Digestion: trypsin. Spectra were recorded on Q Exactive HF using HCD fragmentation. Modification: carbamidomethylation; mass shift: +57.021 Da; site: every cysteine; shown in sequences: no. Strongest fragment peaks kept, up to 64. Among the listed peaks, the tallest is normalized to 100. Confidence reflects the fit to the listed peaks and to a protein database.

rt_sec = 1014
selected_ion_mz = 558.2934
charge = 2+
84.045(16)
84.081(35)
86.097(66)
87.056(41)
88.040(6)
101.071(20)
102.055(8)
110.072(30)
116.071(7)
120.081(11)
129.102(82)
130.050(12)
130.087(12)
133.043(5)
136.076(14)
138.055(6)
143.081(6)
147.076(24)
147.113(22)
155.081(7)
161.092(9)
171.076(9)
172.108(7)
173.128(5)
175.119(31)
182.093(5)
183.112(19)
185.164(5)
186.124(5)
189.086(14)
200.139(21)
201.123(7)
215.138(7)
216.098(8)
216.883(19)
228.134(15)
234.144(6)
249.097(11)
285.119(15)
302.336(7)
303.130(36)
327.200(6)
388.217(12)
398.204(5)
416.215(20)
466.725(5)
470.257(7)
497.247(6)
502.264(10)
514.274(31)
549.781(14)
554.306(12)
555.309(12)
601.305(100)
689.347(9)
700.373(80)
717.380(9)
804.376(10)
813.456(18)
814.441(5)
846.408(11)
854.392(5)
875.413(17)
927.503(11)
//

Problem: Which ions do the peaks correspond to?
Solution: 84.045 imm. Q-NH3; 86.097 imm. L/I; 87.056 imm. N; 101.071 imm. Q; 161.092 a2; 171.076 b2-H2O; 175.119 y1; 189.086 b2; 200.139 internal NL-CO; 216.098 internal TN; 228.134 internal NL; 285.119 b3-H2O; 303.130 b3; 327.200 internal NLV; 388.217 a4; 398.204 b4-H2O; 416.215 b4; 497.247 y4-NH3; 514.274 y4; 549.781 p-NH3 2+; 601.305 y5; 700.373 y6; 813.456 y7; 927.503 y8

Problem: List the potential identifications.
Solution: {"STNLVSPNQR": "very high"}